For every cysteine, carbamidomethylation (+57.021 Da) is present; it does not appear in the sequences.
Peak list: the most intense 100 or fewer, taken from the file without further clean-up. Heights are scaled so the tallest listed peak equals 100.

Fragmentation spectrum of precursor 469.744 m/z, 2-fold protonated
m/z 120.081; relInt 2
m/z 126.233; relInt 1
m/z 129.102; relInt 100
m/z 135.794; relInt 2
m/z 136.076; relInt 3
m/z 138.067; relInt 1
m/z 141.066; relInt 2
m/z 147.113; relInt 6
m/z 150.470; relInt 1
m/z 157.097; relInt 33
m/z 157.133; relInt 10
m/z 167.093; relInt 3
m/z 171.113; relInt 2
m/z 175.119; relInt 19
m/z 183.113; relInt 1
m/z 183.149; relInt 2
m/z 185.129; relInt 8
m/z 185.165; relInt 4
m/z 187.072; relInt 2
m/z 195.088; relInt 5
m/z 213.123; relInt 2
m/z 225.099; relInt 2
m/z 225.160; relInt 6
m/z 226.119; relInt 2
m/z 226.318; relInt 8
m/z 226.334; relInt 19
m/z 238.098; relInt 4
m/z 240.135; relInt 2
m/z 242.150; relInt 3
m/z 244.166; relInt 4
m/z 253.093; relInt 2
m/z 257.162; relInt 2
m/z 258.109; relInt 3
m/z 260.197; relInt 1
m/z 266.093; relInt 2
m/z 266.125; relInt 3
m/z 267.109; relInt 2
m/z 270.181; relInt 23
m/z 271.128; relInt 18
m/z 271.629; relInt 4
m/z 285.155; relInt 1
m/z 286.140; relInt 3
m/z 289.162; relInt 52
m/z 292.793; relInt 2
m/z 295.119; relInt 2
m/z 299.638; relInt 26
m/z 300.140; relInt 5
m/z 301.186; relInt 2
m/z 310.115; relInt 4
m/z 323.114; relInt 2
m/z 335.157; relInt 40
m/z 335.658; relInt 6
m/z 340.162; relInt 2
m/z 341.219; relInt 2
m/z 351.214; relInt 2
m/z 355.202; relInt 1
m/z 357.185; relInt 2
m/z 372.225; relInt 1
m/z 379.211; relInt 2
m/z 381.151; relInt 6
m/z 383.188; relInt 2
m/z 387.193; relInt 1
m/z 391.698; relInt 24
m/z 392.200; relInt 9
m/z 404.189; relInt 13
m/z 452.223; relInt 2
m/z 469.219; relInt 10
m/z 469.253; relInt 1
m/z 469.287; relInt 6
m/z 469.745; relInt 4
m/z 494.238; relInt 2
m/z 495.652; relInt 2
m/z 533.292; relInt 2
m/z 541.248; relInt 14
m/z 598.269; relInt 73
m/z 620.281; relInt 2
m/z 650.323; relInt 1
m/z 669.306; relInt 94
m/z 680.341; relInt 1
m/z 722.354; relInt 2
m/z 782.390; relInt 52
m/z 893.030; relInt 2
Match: VAVNHENR
Posterior probability: 65%
Precursor neutral mass: 937.473 Da
Fragment annotation:
- 171.113: b2
- 175.119: y1
- 270.181: b3
- 285.155: AVN internal
- 289.162: y2
- 335.157: y5++
- 335.658: y5++ 13C
- 381.151: NHE internal
- 469.745: precursor++
- 650.323: b6
- 669.306: y5

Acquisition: organism=Rattus norvegicus. Digested with trypsin. Run on Orbitrap Exploris 480.